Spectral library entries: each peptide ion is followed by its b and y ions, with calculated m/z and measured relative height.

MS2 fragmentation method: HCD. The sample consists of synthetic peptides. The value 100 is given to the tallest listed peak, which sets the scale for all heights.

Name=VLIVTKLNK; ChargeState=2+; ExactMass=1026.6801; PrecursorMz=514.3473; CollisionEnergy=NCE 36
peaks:
147.11   12 "y1", 213.16   100 "b2", 261.16   19 "y2", 302.19   1 "y5++"
326.24   13 "b3", 351.73   7 "y6++", 374.24   25 "y3", 408.27   13 "y7++"
464.81   6 "y8++", 502.33   17 "y4", 603.38   64 "y5", 702.45   77 "y6"
815.53   66 "y7", 928.62   8 "y8"

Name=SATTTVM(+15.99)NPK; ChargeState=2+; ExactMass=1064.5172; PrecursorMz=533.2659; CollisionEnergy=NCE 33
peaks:
147.11   14 "y1", 159.08   49 "b2", 244.17   37 "y2", 260.12   18 "b3"
353.18   6 "y6++", 358.21   19 "y3", 454.23   3 "y8++", 505.24   36 "y4"
604.31   45 "y5", 705.36   100 "y6", 806.41   62 "y7", 907.46   30 "y8"

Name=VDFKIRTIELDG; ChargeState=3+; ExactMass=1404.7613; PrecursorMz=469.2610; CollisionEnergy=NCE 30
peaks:
191.07   67 "y2", 215.10   43 "b2", 304.15   2 "y3", 362.17   8 "b3"
487.30   28 "b8++", 490.27   3 "b4", 551.82   100 "b9++", 596.34   2 "y10++"
603.35   5 "b5", 608.36   19 "b10++", 653.85   3 "y11++", 665.87   32 "b11++"
860.50   5 "b7", 916.51   1 "y8", 973.58   6 "b8", 1102.63   23 "b9"

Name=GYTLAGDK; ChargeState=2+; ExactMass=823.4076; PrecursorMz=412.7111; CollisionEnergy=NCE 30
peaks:
147.11   19 "y1", 221.09   26 "b2", 252.14   3 "y5++", 262.14   17 "y2"
302.67   1 "y6++", 319.16   41 "y3", 322.14   12 "b3", 384.20   1 "y7++"
390.20   98 "y4", 503.28   50 "y5", 604.33   100 "y6"

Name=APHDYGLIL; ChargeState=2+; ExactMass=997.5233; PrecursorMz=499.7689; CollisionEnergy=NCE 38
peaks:
132.10   99 "y1", 169.10   4 "b2", 245.19   28 "y2", 306.16   20 "b3"
421.18   32 "b4", 584.25   14 "b5", 641.27   83 "b6", 754.35   100 "b7"
867.44   6 "b8"

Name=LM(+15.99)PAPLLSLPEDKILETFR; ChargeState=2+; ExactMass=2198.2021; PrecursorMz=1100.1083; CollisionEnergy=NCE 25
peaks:
261.13   10 "b2", 423.24   2 "y3", 429.22   11 "b4", 639.35   3 "b6"
752.44   3 "b7", 886.00   15 "y15++", 906.54   2 "y7", 952.55   5 "b9"
970.05   100 "y17++", 1043.57   2 "y18++", 1247.66   16 "y10", 1447.78   11 "y12"
1560.86   5 "y13", 1771.00   21 "y15", 1939.09   7 "y17"